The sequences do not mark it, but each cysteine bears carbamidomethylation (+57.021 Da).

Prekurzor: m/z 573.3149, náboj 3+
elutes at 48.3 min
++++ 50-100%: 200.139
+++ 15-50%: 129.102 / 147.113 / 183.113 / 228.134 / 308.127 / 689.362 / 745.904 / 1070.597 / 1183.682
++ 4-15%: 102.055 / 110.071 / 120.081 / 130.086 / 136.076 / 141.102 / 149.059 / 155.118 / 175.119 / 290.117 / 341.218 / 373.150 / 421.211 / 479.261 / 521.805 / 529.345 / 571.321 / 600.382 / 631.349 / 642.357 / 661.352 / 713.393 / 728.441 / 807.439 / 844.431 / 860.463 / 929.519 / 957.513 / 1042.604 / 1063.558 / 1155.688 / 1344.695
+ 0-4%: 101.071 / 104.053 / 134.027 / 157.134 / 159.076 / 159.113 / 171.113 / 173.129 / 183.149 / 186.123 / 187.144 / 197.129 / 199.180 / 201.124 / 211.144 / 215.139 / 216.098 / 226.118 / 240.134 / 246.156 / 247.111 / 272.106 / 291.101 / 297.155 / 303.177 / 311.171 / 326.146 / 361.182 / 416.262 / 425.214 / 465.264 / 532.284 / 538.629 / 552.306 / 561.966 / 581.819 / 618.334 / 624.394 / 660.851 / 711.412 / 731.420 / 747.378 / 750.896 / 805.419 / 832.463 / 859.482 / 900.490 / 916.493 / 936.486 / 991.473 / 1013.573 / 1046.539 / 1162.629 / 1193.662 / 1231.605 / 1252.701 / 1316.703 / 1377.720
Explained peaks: none made
Candidates: none found
Observed mass: 1716.923 Da

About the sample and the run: Sample: Homo sapiens. Sample details: material: right atrium biopsy; clinical group: mitral valve regurgitation; fraction: 5. Proteolysis was carried out with trypsin. Tandem mass spectra were obtained on Q Exactive by means of HCD fragmentation.